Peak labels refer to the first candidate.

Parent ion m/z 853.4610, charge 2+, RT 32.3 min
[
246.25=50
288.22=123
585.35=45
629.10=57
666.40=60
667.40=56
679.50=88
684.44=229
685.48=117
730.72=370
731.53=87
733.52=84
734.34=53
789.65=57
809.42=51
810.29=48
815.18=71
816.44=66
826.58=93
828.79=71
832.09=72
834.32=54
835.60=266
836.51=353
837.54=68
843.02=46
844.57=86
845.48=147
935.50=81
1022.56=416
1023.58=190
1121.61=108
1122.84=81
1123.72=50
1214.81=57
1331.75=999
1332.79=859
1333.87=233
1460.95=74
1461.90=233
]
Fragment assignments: 246.25 (y2), 733.52 (y7), 834.32 (y8), 935.50 (y9), 1022.56 (y10), 1121.61 (y11), 1331.75 (y13), 730.72 (y14++), 585.35 (b5), 684.44 (b6), 1460.95 (b14), 816.44 (y8-H2O), 685.48 (b6 isotope), 1023.58 (y10 isotope), 1332.79 (y13 isotope)
Call: FVKPLVSTTGEVSDAR
Confidence: 90%
Not ruled out: nothing close
Elemental formula: C75H124N20O25
Theoretical neutral mass: 1704.9046 Da
Error: +1.6 ppm
Intensity explained: 59%
Cleavages seen: 8 of 15
Observed mass: 1704.907 Da

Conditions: The material is from Cutibacterium granulosum DSM 20700. The digest was prepared with trypsin. Fragmentation: CID; instrument: Orbitrap Fusion Lumos. Fragment tolerance: 0.5 m/z.